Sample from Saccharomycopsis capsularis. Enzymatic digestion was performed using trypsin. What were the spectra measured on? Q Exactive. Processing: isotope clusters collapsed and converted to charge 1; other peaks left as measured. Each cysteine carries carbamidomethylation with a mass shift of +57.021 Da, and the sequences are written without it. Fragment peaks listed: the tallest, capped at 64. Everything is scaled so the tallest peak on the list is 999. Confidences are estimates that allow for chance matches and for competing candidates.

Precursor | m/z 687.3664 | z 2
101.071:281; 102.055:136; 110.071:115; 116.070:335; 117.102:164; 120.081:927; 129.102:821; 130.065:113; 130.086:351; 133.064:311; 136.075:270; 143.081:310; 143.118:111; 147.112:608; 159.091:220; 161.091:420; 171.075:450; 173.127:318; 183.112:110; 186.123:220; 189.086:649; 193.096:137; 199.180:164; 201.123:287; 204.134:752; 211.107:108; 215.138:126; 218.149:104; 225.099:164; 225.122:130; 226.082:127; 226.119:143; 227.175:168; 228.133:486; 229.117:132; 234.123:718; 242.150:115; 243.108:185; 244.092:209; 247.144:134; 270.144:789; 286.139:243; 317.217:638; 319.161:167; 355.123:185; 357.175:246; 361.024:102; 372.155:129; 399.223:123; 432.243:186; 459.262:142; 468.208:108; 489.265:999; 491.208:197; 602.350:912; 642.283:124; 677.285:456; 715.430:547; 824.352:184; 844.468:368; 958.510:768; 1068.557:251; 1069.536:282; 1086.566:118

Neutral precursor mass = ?
1372.718 Da, where the mass equals 2 times (m/z − 1.00728).

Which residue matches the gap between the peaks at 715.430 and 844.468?
The distance between the peaks is 129.038, which fits the residue mass of glutamate (E), 129.043.

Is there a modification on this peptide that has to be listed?
None to report.

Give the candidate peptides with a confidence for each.
#1 STVQNEILGDLGK | firm, 99%

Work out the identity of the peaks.
147.112: y1 | 204.134: y2 | 317.217: y3 | 432.243: y4 | 489.265: y5 | 602.350: y6 | 715.430: y7 | 844.468: y8 | 958.510: y9 | 1086.566: y10 | 189.086: b2 | 129.102: y1-18 | 130.086: y1-17 | 186.123: y2-18 | 1068.557: y10-18 | 1069.536: y10-17 | 171.075: b2-18 | 270.144: b3-18 | 161.091: a2 | 173.127: internal-TV-28 | 183.112: internal-TV-18 | 199.180: internal-IL-28 | 201.123: internal-TV | 226.082: internal-NE-18 | 227.175: internal-IL | 228.133: internal-VQ | 229.117: internal-DL | 243.108: internal-QN | 244.092: internal-NE | 286.139: internal-LGD | 357.175: internal-NEI | 399.223: internal-ILGD | 101.071: imm(Q) | 102.055: imm(E)

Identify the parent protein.
Fatty acid synthase subunit alpha (DASC09_027220, A0AAV5QKT0, Saccharomycopsis crataegensis), residues 174 to 186.